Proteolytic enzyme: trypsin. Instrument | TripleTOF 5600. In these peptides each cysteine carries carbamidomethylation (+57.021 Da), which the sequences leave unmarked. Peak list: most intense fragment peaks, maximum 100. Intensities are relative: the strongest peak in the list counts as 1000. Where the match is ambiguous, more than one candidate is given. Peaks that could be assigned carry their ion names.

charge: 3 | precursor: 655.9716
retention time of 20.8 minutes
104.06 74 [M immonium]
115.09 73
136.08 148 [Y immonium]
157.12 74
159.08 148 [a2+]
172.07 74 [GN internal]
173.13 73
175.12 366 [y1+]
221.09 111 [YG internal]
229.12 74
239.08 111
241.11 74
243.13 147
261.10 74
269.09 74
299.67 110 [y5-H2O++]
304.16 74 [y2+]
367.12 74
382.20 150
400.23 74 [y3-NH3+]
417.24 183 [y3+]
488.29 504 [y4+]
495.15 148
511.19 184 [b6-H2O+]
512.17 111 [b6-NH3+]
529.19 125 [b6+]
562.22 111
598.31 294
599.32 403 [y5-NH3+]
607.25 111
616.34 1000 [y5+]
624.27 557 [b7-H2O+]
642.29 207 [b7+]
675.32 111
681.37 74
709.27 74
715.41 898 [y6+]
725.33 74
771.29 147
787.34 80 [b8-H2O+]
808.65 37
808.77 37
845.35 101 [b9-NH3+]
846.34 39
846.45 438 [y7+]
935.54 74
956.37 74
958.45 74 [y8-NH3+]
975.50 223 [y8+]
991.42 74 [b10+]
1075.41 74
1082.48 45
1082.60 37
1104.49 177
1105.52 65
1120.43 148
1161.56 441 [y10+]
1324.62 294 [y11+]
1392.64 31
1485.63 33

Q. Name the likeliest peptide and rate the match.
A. EGGGNNLYGEEMVQALER
Probability: 99%

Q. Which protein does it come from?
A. Glutathione synthetase (GSS, Q5EAC2), residues 368 to 385.

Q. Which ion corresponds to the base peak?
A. What appears at m/z 616.34 is y5+, namely the last 5 residues (QALER), charge 1+.

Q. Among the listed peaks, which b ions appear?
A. b6, b7 and b10.

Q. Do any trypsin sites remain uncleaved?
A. No site was missed.